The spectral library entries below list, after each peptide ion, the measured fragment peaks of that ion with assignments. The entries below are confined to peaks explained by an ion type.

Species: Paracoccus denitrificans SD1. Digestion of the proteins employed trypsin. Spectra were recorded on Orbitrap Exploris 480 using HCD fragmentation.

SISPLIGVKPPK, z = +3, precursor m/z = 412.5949
86.097, 51 (imm(L/I))
129.102, 9 (y(1)-18)
147.113, 2 (y(1))
173.128, 100 (a(2))
201.123, 17 (b(2))
244.166, 5 (y(2))
280.166, 3 (ISP-18 internal)
298.176, 22 (ISP internal)
316.879, 3 (y(9)(3+))
323.206, 3 (y(3)-18)
341.218, 35 (y(3))
383.265, 5 (LIGV internal)
426.285, 2 (y(8)(2+))
469.315, 4 (y(4))
474.816, 12 (y(9)(2+))
518.332, 15 (y(10)(2+))
625.403, 26 (y(6))
738.487, 16 (y(7))
851.567, 7 (y(8))
Probability correct: 0.99

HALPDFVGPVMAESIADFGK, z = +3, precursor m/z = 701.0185
155.082, 27 (GP internal)
169.133, 56 (PV-28 internal)
173.128, 5 (SI-28 internal)
175.089, 6 (MA-28 internal)
187.108, 4 (y(2)-17)
197.128, 28 (PV internal)
201.123, 5 (SI internal)
203.085, 6 (MA internal)
204.134, 24 (y(2))
209.103, 26 (b(2))
254.149, 30 (VGP internal)
304.176, 23 (b(3)-18)
322.187, 34 (b(3))
332.127, 5 (MAE internal)
351.203, 41 (y(3))
385.193, 5 (GPVM internal)
387.188, 4 (SIAD internal)
390.703, 5 (b(7)(2+))
419.218, 16 (b(8)(2+))
466.227, 23 (y(4))
467.741, 6 (b(9)(2+))
516.254, 5 (b(5)-18)
517.275, 18 (b(10)(2+))
534.267, 27 (b(5))
537.267, 30 (y(5))
632.818, 6 (y(12)(2+))
650.356, 19 (y(6))
653.340, 15 (a(6))
663.322, 5 (b(6)-18)
681.334, 74 (b(6))
737.382, 48 (y(7))
752.406, 15 (a(7))
762.386, 4 (b(7)-18)
780.403, 53 (b(7))
809.432, 6 (a(8))
837.425, 100 (b(8))
848.411, 9 (y(8)-18)
866.428, 42 (y(8))
937.461, 72 (y(9))
1005.553, 4 (a(10))
1033.549, 42 (b(10))
1068.505, 70 (y(10))
1167.583, 18 (y(11))
1264.625, 12 (y(12))
1321.637, 16 (y(13))
Probability correct: 0.99

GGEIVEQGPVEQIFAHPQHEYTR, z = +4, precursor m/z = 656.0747
185.164, 13 (IV-28 internal)
187.072, 12 (GE internal)
197.128, 16 (PV internal)
201.123, 17 (VE-28 internal)
213.160, 10 (IV internal)
216.098, 10 (a(3))
229.118, 16 (VE internal)
240.097, 19 (EQ-18 internal)
244.093, 83 (b(3))
258.109, 16 (EQ internal)
329.182, 24 (a(4))
356.171, 11 (FAH internal)
357.177, 48 (b(4))
439.232, 9 (y(3))
456.243, 13 (b(5))
465.726, 21 (y(7)(2+))
534.253, 17 (y(8)(2+))
617.974, 19 (y(15)(3+))
636.983, 11 (y(16)(3+))
643.307, 48 (y(10)(2+))
699.849, 42 (y(11)(2+))
705.330, 13 (y(5))
754.873, 10 (y(12)-18(2+))
755.359, 27 (y(12)-17(2+))
763.880, 37 (y(12)(2+))
819.397, 20 (y(13)-18(2+))
828.399, 62 (y(13)(2+))
877.935, 23 (y(14)(2+))
926.460, 50 (y(15)(2+))
930.442, 100 (y(7))
954.970, 53 (y(16)(2+))
1010.492, 13 (y(17)-17(2+))
1067.510, 21 (y(8))
1285.614, 13 (y(10))
Probability correct: 0.99